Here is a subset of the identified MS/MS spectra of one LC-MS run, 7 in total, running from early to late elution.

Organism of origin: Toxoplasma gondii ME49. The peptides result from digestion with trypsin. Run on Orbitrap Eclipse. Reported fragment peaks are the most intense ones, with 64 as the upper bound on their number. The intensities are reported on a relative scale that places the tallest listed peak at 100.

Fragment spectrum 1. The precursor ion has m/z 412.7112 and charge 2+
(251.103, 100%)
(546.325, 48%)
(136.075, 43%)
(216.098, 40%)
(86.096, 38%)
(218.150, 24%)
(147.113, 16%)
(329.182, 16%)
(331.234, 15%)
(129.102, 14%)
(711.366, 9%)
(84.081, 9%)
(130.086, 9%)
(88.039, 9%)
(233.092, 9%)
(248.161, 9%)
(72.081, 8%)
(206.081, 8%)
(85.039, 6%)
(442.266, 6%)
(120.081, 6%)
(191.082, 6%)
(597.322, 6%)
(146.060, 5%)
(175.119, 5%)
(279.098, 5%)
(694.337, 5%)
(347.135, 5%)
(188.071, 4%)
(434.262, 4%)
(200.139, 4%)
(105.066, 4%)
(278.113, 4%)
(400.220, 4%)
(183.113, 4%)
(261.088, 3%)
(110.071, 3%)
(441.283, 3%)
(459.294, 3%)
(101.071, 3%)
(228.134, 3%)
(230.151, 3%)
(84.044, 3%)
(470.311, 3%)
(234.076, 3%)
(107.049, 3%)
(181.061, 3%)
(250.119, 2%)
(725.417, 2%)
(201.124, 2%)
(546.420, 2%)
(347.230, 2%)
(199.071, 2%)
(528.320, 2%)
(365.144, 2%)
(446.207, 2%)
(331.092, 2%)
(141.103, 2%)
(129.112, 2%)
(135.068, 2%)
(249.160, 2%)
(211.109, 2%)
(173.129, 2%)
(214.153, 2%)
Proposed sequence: DYSQIAK
Match probability: 0.98
Close rivals: nothing close
Molecular formula: C36H57N9O13 | Matched intensity: 73% | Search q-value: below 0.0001 | Observed mass: 823.408 Da | Residues whose order the peaks leave open: D1-Y2
Fragment annotation: 147.11 (y1), 218.15 (y2), 331.23 (y3), 459.29 (y4), 230.15 (y4^2+), 546.33 (y5), 279.10 (b2), 129.10 (y1-18), 130.09 (y1-17), 200.14 (y2-18), 201.12 (y2-17), 441.28 (y4-18), 442.27 (y4-17), 261.09 (b2-18), 88.04 (a1), 251.10 (a2), 216.10 (int SQ), 329.18 (int SQI), 400.22 (int SQIA), 84.04 (immonium Q-17), 84.08 (immonium K-17), 86.10 (immonium L/I), 101.07 (immonium Q), 136.08 (immonium Y)
Probably mixed in: INYSVTK [z=2] - 228.13 (b2), 248.16 (y2), 347.23 (y3), 434.26 (y4), 597.32 (y5), 711.37 (y6)

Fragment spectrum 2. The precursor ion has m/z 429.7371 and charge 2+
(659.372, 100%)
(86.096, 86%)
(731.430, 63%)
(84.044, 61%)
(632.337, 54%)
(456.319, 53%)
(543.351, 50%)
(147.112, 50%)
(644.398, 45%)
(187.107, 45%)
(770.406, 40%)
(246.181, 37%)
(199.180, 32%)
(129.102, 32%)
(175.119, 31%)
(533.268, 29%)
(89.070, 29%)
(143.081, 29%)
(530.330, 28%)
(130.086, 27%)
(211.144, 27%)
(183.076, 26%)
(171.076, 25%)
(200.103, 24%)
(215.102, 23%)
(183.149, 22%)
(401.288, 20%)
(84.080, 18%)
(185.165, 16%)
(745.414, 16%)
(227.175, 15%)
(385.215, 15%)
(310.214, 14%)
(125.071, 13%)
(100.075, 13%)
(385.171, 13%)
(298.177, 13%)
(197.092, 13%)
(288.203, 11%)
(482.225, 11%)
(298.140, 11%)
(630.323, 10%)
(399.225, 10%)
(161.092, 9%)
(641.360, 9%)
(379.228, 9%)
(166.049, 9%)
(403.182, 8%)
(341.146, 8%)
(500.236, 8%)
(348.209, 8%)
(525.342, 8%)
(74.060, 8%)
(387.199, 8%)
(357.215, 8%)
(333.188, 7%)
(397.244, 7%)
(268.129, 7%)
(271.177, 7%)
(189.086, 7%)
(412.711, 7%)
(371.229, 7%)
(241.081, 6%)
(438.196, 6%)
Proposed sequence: AQEELLR
Match probability: 0.99
Close rivals: nothing close
Molecular formula: C36H63N11O13 | Matched intensity: 32% | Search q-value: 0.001 | Observed mass: 857.460 Da | Residues whose order the peaks leave open: A1-Q2
Fragment annotation: 175.12 (y1), 288.20 (y2), 401.29 (y3), 530.33 (y4), 659.37 (y5), 200.10 (b2), 271.18 (y2-17), 641.36 (y5-18), 770.41 (y6-17), 385.22 (y6-18^2+), 183.08 (b2-17), 500.24 (int QEEL), 84.04 (immonium E-18), 86.10 (immonium L/I)

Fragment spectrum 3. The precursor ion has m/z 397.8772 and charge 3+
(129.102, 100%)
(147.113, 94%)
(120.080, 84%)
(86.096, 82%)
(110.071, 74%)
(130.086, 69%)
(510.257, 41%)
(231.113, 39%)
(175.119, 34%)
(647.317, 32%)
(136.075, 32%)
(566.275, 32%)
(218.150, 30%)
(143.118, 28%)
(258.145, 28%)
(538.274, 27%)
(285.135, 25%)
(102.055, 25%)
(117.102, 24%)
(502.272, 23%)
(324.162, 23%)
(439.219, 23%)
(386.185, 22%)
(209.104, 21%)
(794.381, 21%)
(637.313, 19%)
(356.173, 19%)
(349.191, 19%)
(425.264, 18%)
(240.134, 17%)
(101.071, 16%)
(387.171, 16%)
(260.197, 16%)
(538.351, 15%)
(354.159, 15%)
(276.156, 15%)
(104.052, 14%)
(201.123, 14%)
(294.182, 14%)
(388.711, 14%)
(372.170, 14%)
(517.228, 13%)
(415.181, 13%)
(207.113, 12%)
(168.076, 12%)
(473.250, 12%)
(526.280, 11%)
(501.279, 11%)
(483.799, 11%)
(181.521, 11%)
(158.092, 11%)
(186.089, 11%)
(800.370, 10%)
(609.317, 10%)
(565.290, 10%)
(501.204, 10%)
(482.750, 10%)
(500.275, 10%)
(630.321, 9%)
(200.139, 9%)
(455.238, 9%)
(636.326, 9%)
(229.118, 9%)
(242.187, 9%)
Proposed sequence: VQGLFHAYEK
Match probability: 0.99
Close rivals: nothing close
Molecular formula: C56H82N14O15 | Matched intensity: 58% | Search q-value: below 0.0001 | Source protein: LsmAD domain-containing protein (TGME49_231440, S8F652) | Taxon: Toxoplasma gondii | Observed mass: 1190.610 Da | Residues whose order the peaks leave open: V1-Q2, G3-L4
Fragment annotation: 147.11 (y1), 276.16 (y2), 439.22 (y3), 510.26 (y4), 647.32 (y5), 324.16 (y5^2+), 794.38 (y6), 482.75 (y8^2+), 129.10 (y1-18), 130.09 (y1-17), 258.15 (y2-18), 200.14 (a2), 158.09 (int QG-28), 186.09 (int QG), 209.10 (int HA), 285.14 (int FH), 356.17 (int FHA), 372.17 (int HAY), 455.24 (int GLFH), 86.10 (immonium L/I), 101.07 (immonium Q), 102.06 (immonium E), 110.07 (immonium H), 120.08 (immonium F), 136.08 (immonium Y)

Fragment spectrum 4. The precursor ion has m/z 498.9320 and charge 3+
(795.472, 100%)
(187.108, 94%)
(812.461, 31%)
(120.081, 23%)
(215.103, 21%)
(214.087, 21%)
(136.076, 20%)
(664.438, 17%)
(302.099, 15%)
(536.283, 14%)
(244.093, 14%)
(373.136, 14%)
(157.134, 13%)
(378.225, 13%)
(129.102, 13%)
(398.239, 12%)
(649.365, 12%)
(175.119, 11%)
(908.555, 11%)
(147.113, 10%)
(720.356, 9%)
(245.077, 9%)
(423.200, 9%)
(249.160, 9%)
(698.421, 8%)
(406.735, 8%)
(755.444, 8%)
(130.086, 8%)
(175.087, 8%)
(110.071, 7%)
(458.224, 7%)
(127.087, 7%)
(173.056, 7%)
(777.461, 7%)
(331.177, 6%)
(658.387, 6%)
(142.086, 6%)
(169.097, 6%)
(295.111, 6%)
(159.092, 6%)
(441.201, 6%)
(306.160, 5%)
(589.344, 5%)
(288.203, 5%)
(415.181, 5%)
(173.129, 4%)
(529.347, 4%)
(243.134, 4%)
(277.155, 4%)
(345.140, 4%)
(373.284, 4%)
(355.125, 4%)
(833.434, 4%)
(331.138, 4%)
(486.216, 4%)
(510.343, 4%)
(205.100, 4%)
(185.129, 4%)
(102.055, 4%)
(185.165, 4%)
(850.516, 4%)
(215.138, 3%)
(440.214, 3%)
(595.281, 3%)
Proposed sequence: DVAGDELPSTHLLK
Match probability: 0.99
Close rivals: nothing close
Molecular formula: C65H107N17O23 | Matched intensity: 53% | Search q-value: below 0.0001 | Source protein: Transmembrane protein (TGME49_262060, S8F4K5) | Taxon: Toxoplasma gondii | Observed mass: 1493.774 Da | Residues whose order the peaks leave open: D1-V2, A3-E6, S9-T10
Fragment annotation: 147.11 (y1), 373.28 (y3), 510.34 (y4), 698.42 (y6), 795.47 (y7), 398.24 (y7^2+), 908.56 (y8), 215.10 (b2), 129.10 (y1-18), 130.09 (y1-17), 777.46 (y7-18), 187.11 (a2), 244.09 (int AGD), 302.10 (int GDE), 373.14 (int AGDE), 415.18 (int GDEL), 423.20 (int PSTH), 536.28 (int PSTHL), 649.37 (int PSTHLL), 102.06 (immonium E), 110.07 (immonium H)

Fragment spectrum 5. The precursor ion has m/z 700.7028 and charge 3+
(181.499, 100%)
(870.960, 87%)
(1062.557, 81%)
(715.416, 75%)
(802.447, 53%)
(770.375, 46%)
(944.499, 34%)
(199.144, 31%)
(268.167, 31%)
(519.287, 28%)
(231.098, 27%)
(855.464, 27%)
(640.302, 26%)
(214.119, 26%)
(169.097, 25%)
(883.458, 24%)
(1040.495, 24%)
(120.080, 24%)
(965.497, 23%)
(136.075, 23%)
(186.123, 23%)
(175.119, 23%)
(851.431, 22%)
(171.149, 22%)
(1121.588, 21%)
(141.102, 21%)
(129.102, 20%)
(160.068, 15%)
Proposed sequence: VVSLPAGPSETPYSPVSSLGR
Match probability: 0.90
Close rivals: nothing close
Molecular formula: C93H150N24O31 | Matched intensity: 49% | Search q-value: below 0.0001 | Source protein: Nucleoporin FG repeat region protein (TGME49_313430, S8EXW7) | Taxon: Toxoplasma gondii | Observed mass: 2099.087 Da | Residues whose order the peaks leave open: S3-L4, P5-T11, P15-V16, S17-G20
Fragment annotation: 175.12 (y1), 519.29 (y5), 715.42 (y7), 802.45 (y8), 965.50 (y9), 1062.56 (y10), 851.43 (y17^2+), 199.14 (b2), 268.17 (b3-18), 171.15 (a2), 141.10 (int PA-28), 169.10 (int PA), 231.10 (int ET), 136.08 (immonium Y)

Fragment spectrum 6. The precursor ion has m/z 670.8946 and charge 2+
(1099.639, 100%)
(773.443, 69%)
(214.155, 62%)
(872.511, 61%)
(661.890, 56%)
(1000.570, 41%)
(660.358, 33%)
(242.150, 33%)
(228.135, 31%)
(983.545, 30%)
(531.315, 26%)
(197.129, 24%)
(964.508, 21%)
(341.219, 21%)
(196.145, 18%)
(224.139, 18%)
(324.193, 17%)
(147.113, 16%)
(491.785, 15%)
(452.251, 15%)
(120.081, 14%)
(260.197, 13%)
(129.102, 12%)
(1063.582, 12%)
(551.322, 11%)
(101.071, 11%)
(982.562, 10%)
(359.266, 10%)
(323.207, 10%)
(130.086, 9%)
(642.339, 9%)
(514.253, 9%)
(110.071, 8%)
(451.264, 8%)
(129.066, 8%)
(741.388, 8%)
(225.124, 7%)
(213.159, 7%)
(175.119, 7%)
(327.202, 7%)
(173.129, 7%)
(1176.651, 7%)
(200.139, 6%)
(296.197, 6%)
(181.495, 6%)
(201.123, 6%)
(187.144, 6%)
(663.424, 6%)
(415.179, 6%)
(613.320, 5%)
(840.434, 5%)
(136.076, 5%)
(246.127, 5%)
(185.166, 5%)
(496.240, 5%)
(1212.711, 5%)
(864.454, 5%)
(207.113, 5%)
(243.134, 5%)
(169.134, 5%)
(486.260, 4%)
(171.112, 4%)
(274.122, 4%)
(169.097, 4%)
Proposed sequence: QIVQVLEGDVLK
Match probability: 0.99
Close rivals: nothing close
Molecular formula: C60H105N15O19 | Matched intensity: 80% | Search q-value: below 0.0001 | Source protein: Uncharacterized protein (TGME49_314480, S8ER74) | Taxon: Toxoplasma gondii | Observed mass: 1339.775 Da | Residues whose order the peaks leave open: G8-D9
Fragment annotation: 147.11 (y1), 260.20 (y2), 359.27 (y3), 531.32 (y5), 660.36 (y6), 773.44 (y7), 872.51 (y8), 1000.57 (y9), 1099.64 (y10), 1212.71 (y11), 242.15 (b2), 341.22 (b3), 129.10 (y1-18), 130.09 (y1-17), 982.56 (y9-18), 983.55 (y9-17), 491.79 (y9-18^2+), 224.14 (b2-18), 225.12 (b2-17), 323.21 (b3-18), 324.19 (b3-17), 451.26 (b4-18), 452.25 (b4-17), 551.32 (b5-17), 663.42 (b6-18), 964.51 (b9-18), 1063.58 (b10-18), 101.07 (a1), 214.16 (a2), 661.89 (precursor-18^2+), 185.17 (int IV-28), 200.14 (int VQ-28), 213.16 (int IV), 228.14 (int VQ), 243.13 (int LE), 327.20 (int VQV)

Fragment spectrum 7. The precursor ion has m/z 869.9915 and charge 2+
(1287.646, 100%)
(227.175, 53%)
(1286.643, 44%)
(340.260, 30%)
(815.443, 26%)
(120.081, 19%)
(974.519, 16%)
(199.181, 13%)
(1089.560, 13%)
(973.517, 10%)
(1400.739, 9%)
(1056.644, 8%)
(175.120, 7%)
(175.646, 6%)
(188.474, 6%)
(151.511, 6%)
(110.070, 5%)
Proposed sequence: ILLLPTDGTPPEVFAR
Match probability: 0.90
Close rivals: nothing close
Molecular formula: C81H131N19O23 | Matched intensity: 55% | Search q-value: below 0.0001 | Source protein: Trs120/TRAPPC9 first Ig-like domain-containing protein (TGME49_268330, S8GIF5) | Taxon: Toxoplasma gondii | Observed mass: 1737.968 Da | Residues whose order the peaks leave open: P5-D7, G8-T9, P10-A15
Fragment annotation: 175.12 (y1), 815.44 (y7), 973.52 (y9), 1286.64 (y12), 227.18 (b2), 340.26 (b3), 199.18 (a2), 120.08 (immonium F)